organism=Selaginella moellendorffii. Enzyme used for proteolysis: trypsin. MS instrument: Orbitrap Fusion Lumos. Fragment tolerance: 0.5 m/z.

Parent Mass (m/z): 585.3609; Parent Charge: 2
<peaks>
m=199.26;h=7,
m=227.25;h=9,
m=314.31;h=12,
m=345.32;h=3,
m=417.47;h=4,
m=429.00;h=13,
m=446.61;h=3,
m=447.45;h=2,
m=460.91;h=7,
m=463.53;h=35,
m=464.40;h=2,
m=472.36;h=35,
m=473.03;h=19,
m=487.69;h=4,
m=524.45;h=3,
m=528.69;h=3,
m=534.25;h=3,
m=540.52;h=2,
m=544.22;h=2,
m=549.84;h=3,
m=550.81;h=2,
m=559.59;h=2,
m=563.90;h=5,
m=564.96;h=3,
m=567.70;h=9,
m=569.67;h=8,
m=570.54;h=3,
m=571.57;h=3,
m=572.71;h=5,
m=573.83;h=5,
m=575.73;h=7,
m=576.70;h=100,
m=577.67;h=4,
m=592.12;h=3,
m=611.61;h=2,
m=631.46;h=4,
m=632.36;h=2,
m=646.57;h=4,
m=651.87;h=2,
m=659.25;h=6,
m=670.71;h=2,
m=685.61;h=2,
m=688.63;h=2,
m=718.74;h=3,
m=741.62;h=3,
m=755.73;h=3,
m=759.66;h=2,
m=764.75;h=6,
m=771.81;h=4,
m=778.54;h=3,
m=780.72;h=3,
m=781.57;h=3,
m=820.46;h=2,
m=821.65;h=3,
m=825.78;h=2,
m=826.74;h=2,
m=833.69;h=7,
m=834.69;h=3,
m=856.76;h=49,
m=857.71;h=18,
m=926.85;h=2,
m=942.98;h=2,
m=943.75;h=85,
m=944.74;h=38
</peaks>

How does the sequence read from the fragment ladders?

Given a precursor m/z of 585.3609 and a charge of 2+, the neutral mass equals 1168.707 Da.

y series from the C-terminal end, starting value H2O + H+ (19.018):
y 345.32: +326.30 = perhaps Y + Y
y 446.61: +101.29 = T
y 559.59: +112.98 = L/I
y 646.57: +86.98 = S
y 759.66: +113.09 = L/I
y 856.76: +97.10 = P
y 943.75: +86.99 = S
Gap from the last y ion to MH+: 225.96 = a mass that would fit E + P, or L/I + L/I

With a proton (1.007) as the starting point, the b ladder from the N-terminus reads:
b2 227.25: +226.24 = a mass that would fit E + P, or L/I + L/I
b3 314.31: +87.06 = S
b5 524.45: +210.14 = a mass that would fit L/I + P
b6 611.61: +87.16 = S
b8 825.78: +214.17 = a mass that would fit D + V, or L/I + T
Final b -> MH+ less water: 325.92 = perhaps Y + Y

From these steps alone: {226.24}SPLSLT{326.30}. Leu and Ile weigh the same, so both are written L.

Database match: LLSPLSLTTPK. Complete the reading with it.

226.24 Da is LL, whose residues add up to 226.168.
326.30 Da is TPK, whose residues add up to 326.195.
Whole peptide: calculated 1168.707 Da, measured 1168.707.

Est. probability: 99%
What each peak is: 199.26: a2, 227.25: b2, 314.31: b3, 345.32: y3, 429.00: y8^2, 446.61: y4, 463.53: y9-18^2, 472.36: y9^2, 524.45: b5, 559.59: y5, 576.70: parent-18^2, 611.61: b6, 646.57: y6, 741.62: y7-18, 759.66: y7, 825.78: b8, 856.76: y8, 857.71: y8 iso1, 943.75: y9, 944.74: y9 iso1